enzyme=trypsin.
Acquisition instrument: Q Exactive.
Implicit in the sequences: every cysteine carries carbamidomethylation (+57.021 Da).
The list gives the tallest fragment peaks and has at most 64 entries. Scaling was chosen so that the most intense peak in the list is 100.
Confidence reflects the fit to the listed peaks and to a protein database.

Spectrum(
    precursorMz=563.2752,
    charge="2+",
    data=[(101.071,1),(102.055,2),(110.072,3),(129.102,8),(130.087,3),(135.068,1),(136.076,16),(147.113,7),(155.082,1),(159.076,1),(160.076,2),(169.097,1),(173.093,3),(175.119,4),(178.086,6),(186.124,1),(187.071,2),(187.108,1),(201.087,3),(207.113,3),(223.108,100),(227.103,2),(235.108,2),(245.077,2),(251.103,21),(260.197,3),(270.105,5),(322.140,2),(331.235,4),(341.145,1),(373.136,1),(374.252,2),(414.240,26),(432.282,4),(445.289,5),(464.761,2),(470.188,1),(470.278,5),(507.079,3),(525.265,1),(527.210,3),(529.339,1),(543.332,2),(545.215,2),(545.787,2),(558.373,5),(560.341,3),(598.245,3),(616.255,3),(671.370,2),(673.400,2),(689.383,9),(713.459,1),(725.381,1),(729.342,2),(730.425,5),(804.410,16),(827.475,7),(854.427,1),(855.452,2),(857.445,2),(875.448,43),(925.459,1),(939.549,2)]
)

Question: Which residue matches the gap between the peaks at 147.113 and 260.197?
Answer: Gap: 113.084 | Match: leucine or isoleucine (L/I) | Residue mass: 113.084

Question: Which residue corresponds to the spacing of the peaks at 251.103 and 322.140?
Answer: The gap is 71.037, which matches alanine (A), residue mass 71.037.

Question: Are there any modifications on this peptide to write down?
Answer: Nope.

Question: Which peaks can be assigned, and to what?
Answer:
* 147.113 = y1
* 260.197 = y2
* 331.235 = y3
* 432.282 = y4
* 560.341 = y5
* 689.383 = y6
* 804.410 = y7
* 875.448 = y8
* 251.103 = b2
* 322.140 = b3
* 129.102 = y1-H2O
* 130.087 = y1-NH3
* 671.370 = y6-H2O
* 857.445 = y8-H2O
* 223.108 = a2
* 155.082 = TA-H2O internal
* 159.076 = AD-CO internal
* 173.093 = TA internal
* 187.071 = AD internal
* 207.113 = YA-CO internal
* 235.108 = YA internal
* 245.077 = DE internal
* 373.136 = DEQ internal
* 101.071 = imm. Q
* 102.055 = imm. E
* 136.076 = imm. Y

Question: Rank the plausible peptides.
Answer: SYADEQTAIK (confidence 0.99)

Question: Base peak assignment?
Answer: m/z: 223.108 | Ion: a2 | Description: the first 2 residues (SY), charge 1+, minus CO

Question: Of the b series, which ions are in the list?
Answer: b2 and b3.